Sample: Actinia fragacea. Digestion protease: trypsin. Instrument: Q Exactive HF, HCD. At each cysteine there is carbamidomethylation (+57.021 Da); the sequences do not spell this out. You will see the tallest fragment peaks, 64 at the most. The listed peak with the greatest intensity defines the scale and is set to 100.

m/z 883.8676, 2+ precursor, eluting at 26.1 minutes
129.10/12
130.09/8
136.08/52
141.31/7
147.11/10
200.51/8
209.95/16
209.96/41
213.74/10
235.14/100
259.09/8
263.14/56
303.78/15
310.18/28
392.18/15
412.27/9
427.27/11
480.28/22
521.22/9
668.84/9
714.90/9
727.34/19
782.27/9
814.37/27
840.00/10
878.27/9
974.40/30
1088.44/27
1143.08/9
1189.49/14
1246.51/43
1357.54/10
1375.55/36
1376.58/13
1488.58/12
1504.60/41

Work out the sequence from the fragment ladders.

The uncharged mass of the precursor at m/z 883.8676 (2+) is 1765.721 Da.

y ladder from the C-terminus, baseline water + proton = 19.018:
y1 147.11: +128.09 = K
y2 310.18: +163.07 = Y
y4 480.28: +170.10 = a mass that would fit A + V, or G + L/I
y6 727.34: +247.06 = a mass that would fit C(+57.02) + S
y7 814.37: +87.03 = S
y8 974.40: +160.03 = C(+57.02)
y9 1088.44: +114.04 = N
y10 1189.49: +101.05 = T
y11 1246.51: +57.02 = G
y12 1375.55: +129.04 = E
y13 1504.60: +129.05 = E
Final y -> MH+: 262.13 = a mass that would fit V + Y

For the b series, read from the N-terminus and start from a proton (1.007):
b2 263.14: +262.13 = a mass that would fit V + Y
b3 392.18: +129.04 = E
b4 521.22: +129.04 = E

Putting the steps together: {262.13}EEGTNCS{247.06}{170.10}YK. This is not a full sequence.

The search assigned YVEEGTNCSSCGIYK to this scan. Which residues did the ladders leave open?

262.13 = YV (calculated 262.132)
247.06 = SC[Carbamidomethyl] (calculated 247.063)
170.10 = GI (calculated 170.106)
Total: 1765.729 Da calculated, 1765.721 Da from the precursor.

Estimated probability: 99%
Matched peaks:
ion	m/z
y1-H2O+	129.10
y1-NH3+	130.09
Y immonium	136.08
y1+	147.11
a2+	235.14
internal EE	259.09
b2+	263.14
y2+	310.18
b3+	392.18
y4+	480.28
b4+	521.22
y6+	727.34
y7+	814.37
y8+	974.40
y9+	1088.44
y10+	1189.49
y11+	1246.51
y12-H2O+	1357.54
y12+	1375.55
y13+	1504.60